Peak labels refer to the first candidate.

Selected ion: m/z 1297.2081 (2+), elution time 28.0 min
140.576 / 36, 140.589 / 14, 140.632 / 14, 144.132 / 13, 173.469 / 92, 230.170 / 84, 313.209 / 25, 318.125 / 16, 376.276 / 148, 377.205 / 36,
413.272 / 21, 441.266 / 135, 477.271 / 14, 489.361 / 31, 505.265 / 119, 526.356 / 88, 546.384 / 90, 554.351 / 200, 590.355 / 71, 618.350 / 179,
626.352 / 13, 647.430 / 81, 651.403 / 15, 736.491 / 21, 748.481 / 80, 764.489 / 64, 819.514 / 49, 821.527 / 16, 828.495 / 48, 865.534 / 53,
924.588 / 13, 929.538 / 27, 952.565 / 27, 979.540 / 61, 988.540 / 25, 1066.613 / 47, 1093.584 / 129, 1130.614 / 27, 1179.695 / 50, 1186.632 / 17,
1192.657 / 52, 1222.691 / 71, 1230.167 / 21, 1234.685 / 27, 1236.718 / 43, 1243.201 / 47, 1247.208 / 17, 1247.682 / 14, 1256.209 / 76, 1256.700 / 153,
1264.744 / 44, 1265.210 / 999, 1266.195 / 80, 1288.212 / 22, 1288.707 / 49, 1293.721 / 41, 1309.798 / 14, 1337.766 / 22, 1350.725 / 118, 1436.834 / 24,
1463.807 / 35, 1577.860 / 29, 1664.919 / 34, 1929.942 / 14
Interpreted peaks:
376.276  y1 +K[TMT6plex]
489.361  y2 +I
546.384  y3 +G
647.430  y4 +T
748.481  y5 +T
819.514  y6 +A
979.540  y7 +C[Carbamidomethyl]
1093.584  y8 +N
1192.657  y9 +V
1293.721  y10 +T
1350.725  y11 +G
1463.807  y12 +L
1577.860  y13 +N
988.540  y17++
377.205  b1 +[TMT6plex]-M[Oxidation]
505.265  b2 +Q
618.350  b3 +L
828.495  b5 +PL
929.538  b6 +T
1130.614  b8 +SN
441.266  b2-CH4SO
554.351  b3-CH4SO
651.403  b4-CH4SO
764.489  b5-CH4SO
865.534  b6-CH4SO
952.565  b7-CH4SO
1066.613  b8-CH4SO
1179.695  b9-CH4SO
1236.718  b10-CH4SO
1337.766  b11-CH4SO
1436.834  b12-CH4SO
1929.942  b16-NH3
477.271  a2
590.355  a3
1265.210  prec-CH4SO++
1288.212  prec-H2O++
1288.707  prec-NH3++
626.352  PLTSNL internal
230.170  whole tag
Rank 1: [TMT6plex]-M[Oxidation]QLPLTSNLGTVNC[Carbamidomethyl]ATTGIK[TMT6plex], 99%
Modifications: a TMT 6/10/11-plex tag on the N-terminus, oxidation on M1, carbamidomethylation on C14 and a TMT 6/10/11-plex tag on K20
Calculated monoisotopic mass: 2592.4021 Da
Error: -0.2 ppm
Share of listed intensity explained: 77%
Measured neutral mass: 2592.402 Da
Order not fixed by the main ion series: P4-L5

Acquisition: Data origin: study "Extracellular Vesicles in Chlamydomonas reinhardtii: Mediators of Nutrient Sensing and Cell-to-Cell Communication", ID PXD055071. The specimen is from Chlamydomonas reinhardtii. Conditions of this sample: material: extracellular vesicles from culture medium. The proteins had been digested by trypsin. Spectra were acquired by HCD fragmentation; the instrument was Orbitrap Fusion.